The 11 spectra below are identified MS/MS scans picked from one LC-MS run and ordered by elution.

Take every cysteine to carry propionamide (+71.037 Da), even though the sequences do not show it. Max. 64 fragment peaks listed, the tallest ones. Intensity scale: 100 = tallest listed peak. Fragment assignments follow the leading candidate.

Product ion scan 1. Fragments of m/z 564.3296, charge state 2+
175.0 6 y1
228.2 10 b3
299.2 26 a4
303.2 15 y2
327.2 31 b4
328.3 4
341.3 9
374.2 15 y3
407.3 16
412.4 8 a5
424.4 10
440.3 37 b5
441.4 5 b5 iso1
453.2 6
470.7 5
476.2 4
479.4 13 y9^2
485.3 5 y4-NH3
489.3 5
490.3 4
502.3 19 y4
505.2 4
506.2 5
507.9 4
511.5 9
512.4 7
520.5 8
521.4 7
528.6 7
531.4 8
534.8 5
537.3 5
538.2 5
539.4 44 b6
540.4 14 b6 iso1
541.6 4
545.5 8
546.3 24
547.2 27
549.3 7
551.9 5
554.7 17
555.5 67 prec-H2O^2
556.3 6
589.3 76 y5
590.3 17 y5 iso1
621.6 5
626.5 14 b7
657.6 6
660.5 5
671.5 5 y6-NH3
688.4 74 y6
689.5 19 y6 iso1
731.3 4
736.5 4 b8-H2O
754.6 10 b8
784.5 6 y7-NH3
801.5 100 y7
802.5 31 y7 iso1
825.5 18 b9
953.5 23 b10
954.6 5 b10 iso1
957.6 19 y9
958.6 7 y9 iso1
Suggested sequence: AVGVIVSQAQR (99%)
Modified residues: none
Molecular formula: C48H86N16O15
Bonds covered: 9 of 10
Measured neutral mass: 1126.645 Da

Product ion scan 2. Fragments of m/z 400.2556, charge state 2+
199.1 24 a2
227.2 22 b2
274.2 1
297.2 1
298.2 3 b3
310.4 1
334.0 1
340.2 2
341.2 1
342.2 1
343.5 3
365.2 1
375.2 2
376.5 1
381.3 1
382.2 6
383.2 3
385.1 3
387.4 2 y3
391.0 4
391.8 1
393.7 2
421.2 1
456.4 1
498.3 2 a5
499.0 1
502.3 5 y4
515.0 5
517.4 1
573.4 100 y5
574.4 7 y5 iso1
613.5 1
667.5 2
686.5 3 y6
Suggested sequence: IIADLVR (99%)
Modified residues: none
Molecular formula: C36H66N10O10
Bonds covered: 4 of 6
Measured neutral mass: 798.497 Da

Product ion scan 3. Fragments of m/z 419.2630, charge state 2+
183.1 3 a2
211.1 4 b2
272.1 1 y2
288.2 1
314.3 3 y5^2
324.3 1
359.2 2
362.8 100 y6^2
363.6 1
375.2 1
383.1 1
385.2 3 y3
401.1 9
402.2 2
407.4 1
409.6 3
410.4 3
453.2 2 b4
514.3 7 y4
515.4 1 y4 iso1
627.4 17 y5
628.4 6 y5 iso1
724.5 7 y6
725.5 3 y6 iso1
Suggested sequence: IPLEIPR (99%)
Modified residues: none
Molecular formula: C39H68N10O10
Bonds covered: 5 of 6
Measured neutral mass: 836.511 Da

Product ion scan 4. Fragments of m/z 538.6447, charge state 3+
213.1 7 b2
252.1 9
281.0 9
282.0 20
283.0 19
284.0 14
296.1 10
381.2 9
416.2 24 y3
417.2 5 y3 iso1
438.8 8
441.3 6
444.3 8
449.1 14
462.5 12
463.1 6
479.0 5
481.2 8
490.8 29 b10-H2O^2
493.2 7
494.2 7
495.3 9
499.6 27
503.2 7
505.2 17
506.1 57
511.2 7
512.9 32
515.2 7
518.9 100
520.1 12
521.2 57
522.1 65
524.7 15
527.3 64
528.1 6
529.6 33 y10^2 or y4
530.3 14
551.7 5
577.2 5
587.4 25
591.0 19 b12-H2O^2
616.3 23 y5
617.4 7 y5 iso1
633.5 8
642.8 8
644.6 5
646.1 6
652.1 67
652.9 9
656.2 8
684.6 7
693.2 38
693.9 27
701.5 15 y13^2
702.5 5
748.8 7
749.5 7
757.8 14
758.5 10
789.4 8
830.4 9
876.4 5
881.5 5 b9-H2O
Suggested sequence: LVIETGQASVSIIQR (90%)
Modified residues: none
Molecular formula: C70H124N20O23
Bonds covered: 3 of 14
Measured neutral mass: 1612.912 Da

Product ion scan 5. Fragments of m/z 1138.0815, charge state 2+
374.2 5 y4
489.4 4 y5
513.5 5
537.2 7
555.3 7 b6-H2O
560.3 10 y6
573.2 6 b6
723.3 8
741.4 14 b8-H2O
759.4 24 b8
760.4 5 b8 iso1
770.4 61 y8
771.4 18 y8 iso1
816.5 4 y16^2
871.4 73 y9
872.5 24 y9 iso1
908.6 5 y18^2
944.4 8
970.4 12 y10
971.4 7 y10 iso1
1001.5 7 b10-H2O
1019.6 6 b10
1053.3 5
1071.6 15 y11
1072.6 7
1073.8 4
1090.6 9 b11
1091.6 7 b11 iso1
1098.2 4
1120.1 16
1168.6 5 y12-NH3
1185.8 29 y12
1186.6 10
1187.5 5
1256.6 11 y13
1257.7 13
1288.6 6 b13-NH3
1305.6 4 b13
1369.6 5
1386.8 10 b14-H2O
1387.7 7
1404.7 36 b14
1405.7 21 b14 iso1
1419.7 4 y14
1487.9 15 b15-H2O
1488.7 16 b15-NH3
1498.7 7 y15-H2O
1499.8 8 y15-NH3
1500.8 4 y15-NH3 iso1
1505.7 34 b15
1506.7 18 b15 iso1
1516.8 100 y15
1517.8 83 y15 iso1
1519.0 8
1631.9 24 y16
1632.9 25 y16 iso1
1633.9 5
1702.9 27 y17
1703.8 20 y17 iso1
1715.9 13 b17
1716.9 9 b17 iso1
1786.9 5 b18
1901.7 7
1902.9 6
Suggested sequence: LTSSAIADPYANTVTPIADGAAR (99%)
Modified residues: none
Molecular formula: C98H159N27O35
Bonds covered: 14 of 22
Measured neutral mass: 2274.148 Da

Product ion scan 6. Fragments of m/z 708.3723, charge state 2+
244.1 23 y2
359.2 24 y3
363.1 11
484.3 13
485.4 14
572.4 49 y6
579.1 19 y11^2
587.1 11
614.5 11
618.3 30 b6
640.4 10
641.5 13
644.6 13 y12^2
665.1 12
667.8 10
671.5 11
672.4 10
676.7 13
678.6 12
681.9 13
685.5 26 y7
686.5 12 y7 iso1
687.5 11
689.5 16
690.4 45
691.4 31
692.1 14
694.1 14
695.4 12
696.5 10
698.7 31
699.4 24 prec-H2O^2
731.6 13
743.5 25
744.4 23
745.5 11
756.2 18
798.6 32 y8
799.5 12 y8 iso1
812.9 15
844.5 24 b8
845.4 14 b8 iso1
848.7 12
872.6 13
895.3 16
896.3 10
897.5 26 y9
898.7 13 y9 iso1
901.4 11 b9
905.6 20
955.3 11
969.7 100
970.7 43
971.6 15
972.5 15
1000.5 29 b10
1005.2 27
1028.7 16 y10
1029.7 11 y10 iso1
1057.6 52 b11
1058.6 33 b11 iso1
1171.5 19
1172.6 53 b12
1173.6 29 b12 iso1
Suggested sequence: AGMQMVILGVGDPK (99%)
Modified residues: none
Molecular formula: C61H106N16O18S2
Bonds covered: 11 of 13
Measured neutral mass: 1414.730 Da

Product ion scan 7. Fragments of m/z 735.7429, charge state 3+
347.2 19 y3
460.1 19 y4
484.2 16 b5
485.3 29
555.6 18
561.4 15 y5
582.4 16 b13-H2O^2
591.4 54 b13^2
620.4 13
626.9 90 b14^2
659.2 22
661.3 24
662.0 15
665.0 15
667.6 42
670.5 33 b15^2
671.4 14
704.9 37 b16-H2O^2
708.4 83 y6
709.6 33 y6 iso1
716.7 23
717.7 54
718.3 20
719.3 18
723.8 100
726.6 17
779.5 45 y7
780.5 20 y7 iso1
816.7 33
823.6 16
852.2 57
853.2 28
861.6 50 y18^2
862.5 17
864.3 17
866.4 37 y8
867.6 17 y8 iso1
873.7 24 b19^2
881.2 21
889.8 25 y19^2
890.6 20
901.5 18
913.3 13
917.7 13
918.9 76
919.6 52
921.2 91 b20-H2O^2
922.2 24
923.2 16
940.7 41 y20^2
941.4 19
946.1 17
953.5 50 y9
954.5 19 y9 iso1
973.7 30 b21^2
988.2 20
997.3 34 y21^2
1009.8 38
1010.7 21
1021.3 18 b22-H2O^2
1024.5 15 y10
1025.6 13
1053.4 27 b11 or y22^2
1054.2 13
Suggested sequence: VILTGPTSVNAGAASSAFTISIK (99%)
Modified residues: none
Molecular formula: C98H165N25O32
Bonds covered: 13 of 22
Measured neutral mass: 2204.207 Da

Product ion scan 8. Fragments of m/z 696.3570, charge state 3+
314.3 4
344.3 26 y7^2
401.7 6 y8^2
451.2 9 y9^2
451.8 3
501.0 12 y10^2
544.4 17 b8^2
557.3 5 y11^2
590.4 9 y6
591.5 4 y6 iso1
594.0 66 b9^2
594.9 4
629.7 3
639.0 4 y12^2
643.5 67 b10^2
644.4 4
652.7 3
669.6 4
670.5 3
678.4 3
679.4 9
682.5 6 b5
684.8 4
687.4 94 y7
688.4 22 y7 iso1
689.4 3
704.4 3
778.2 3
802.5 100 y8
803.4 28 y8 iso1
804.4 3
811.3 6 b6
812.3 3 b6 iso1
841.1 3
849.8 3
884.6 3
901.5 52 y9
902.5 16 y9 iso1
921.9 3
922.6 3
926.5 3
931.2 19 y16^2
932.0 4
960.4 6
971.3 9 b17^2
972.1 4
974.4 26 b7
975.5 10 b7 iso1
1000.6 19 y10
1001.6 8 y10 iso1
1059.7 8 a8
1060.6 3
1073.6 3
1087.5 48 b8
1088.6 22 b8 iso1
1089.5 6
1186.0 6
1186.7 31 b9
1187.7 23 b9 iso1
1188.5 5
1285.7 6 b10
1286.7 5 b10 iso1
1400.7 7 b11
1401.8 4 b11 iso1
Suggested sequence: IIYYEEYIVVDPGDTGLK (99%)
Modified residues: none
Molecular formula: C98H147N19O31
Bonds covered: 10 of 17
Measured neutral mass: 2086.049 Da

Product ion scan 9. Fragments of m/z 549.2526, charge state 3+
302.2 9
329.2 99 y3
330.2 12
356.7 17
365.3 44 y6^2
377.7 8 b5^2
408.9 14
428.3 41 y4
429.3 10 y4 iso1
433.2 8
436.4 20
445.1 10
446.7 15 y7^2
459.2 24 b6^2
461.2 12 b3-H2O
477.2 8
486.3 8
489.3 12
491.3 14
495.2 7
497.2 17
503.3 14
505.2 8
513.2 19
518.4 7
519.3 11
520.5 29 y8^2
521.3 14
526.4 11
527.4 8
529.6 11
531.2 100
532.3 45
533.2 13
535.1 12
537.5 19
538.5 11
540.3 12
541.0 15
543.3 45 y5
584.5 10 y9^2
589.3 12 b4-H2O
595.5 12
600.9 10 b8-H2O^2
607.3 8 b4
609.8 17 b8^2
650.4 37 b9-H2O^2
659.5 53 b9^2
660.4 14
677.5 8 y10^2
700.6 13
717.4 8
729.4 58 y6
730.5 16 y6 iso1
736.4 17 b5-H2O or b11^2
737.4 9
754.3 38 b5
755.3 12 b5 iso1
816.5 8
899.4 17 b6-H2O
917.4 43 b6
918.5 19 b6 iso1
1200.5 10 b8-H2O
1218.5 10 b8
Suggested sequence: EYWQFYWDVPGR (99%)
Modified residues: none
Molecular formula: C81H100N18O20
Bonds covered: 8 of 11
Measured neutral mass: 1644.736 Da

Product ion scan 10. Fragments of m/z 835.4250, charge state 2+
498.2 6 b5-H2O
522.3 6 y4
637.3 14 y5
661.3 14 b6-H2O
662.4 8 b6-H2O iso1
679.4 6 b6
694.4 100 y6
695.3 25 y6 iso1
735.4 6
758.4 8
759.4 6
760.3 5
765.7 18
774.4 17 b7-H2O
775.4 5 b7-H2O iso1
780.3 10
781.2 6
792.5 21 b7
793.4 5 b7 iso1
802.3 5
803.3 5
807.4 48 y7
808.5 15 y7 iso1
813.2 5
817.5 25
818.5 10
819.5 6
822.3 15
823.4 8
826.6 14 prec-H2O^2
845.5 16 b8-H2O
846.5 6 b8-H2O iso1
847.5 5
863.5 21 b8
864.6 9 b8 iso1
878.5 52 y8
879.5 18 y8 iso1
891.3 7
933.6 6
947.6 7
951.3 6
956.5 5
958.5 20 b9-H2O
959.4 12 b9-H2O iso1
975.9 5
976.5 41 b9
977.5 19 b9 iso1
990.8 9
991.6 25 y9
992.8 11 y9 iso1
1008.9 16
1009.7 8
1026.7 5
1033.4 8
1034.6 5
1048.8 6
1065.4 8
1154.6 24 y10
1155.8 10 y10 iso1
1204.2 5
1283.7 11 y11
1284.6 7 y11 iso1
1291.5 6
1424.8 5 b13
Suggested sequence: ESGLEYLAIGDYLAR (99%)
Modified residues: none
Molecular formula: C75H116N18O25
Bonds covered: 9 of 14
Measured neutral mass: 1668.835 Da

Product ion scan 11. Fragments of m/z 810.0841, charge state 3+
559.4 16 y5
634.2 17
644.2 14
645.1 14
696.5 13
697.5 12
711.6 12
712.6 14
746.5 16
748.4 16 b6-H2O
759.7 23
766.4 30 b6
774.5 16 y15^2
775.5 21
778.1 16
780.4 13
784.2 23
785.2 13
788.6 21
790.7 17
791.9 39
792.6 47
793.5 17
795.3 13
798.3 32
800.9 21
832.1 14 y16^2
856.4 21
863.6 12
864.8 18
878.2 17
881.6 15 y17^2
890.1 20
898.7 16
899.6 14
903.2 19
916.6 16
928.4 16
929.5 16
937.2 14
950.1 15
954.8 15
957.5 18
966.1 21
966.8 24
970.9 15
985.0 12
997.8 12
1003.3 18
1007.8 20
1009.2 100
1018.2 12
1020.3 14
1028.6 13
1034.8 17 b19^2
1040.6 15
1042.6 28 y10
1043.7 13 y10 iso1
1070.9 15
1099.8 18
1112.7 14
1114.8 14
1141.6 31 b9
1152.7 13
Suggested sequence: FYQDLVDFITSGPSVSLVVEGR (90%)
Modified residues: none
Molecular formula: C111H170N26O35
Bonds covered: 7 of 21
Measured neutral mass: 2427.230 Da

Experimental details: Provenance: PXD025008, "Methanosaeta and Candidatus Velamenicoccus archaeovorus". Cleaved with trypsin. Measured on LTQ Orbitrap Velos (CID). Fragment m/z values are accurate only to about 0.5.